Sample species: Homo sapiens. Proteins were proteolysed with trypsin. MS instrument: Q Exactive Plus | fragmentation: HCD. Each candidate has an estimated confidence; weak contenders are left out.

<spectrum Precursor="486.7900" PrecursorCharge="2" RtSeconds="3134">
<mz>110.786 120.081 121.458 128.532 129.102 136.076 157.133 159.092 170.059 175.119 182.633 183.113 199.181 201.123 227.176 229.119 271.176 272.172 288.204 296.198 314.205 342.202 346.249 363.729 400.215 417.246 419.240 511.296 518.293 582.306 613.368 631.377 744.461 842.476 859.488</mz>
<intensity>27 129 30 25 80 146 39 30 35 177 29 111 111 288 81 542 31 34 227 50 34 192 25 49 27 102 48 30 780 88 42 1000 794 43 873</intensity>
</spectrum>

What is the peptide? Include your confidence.
  IDILTELR (99%)

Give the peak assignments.
mz,ion
175.119,y1+
199.181,int(IL-CO)
201.123,a2+
227.176,int(IL)
229.119,b2+
271.176,y2-NH3+
288.204,y2+
314.205,a3+
342.202,b3+
363.729,y6-H2O++
400.215,y3-NH3+
417.246,y3+
518.293,y4+
613.368,y5-H2O+
631.377,y5+
744.461,y6+
859.488,y7+

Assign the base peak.
The peak at m/z 631.377 is the ion y5+, which here means the last 5 residues (LTELR), charge 1+.

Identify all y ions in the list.
y1, y2, y3, y4, y5, y6 and y7.

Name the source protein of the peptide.
Kinesin-like protein KIF2A (KIF2A, O00139), residues 671 to 678.